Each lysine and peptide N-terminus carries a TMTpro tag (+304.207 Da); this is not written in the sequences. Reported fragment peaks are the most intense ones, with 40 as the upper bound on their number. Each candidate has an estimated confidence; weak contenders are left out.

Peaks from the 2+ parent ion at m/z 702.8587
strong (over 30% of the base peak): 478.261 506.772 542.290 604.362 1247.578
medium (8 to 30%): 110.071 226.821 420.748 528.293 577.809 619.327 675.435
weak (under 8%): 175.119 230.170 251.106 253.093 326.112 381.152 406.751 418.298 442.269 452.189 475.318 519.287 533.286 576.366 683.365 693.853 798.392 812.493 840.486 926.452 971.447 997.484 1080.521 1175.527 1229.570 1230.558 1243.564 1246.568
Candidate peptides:
- IGEVHDGAATM [firm]
Mods: only the fixed ones
Calculated monoisotopic mass: 1403.7040 Da
Bonds covered: 8 of 10
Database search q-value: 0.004
Measured neutral mass: 1403.703 Da
Cleavage: one end was not made by the enzyme
Residues whose order the peaks leave open: V4-H5, T10-M11
Assigned peaks: 110.071 (imm H); 251.106 (y2); 253.093 (internal-HD); 381.152 (internal-HDGA); 418.298 (b1); 420.748 (b5^2+); 475.318 (b2); 478.261 (b6^2+); 506.772 (b7^2+); 533.286 (b8-H2O^2+); 542.290 (b8^2+); 576.366 (a3); 577.809 (b9^2+); 604.362 (b3); 619.327 (b10-H2O^2+); 693.853 (precursor-H2O^2+); 812.493 (a5); 840.486 (b5)

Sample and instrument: The protease used was trypsin. The instrument used was Orbitrap Fusion Lumos.